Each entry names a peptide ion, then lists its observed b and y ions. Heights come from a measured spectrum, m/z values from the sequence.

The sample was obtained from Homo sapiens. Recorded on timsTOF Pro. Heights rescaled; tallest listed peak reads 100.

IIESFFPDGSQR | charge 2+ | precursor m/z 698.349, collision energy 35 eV
(227.175, 70) b_2
(443.250, 79) b_4
(447.231, 41) y_4
(590.318, 69) b_5
(659.311, 100) y_6
(737.387, 51) b_6
(806.379, 7) y_7
(834.440, 19) b_7
(953.448, 34) y_8
(1040.480, 40) y_9
(1169.522, 77) y_10
(1282.606, 40) y_11

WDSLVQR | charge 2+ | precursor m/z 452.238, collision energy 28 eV
(303.178, 37) y_2
(402.246, 16) y_3
(515.330, 18) y_4
(601.298, 26) b_5
(602.362, 67) y_5
(717.389, 100) y_6

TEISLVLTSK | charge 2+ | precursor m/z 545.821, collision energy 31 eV
(231.098, 100) b_2
(335.193, 81) y_3
(448.277, 66) y_4
(547.345, 50) y_5
(660.429, 89) y_6
(747.461, 56) y_7
(860.545, 72) y_8
(944.530, 31) b_9
(989.588, 64) y_9

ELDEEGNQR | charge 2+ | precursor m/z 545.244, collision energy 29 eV
(358.161, 57) b_3
(417.220, 61) y_3
(474.242, 70) y_4
(603.284, 40) y_5
(732.327, 38) y_6
(847.354, 100) y_7
(960.438, 78) y_8

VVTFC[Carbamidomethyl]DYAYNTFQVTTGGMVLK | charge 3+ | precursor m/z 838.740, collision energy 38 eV
(260.197, 78) y_2
(490.306, 66) y_4
(604.349, 58) y_6
(607.291, 45) b_5
(705.396, 97) y_7
(722.318, 62) b_6
(806.444, 100) y_8
(885.381, 64) b_7
(905.512, 82) y_9
(956.418, 60) b_8
(1033.571, 62) y_10
(1119.482, 34) b_9
(1233.525, 56) b_10
(1334.572, 26) b_11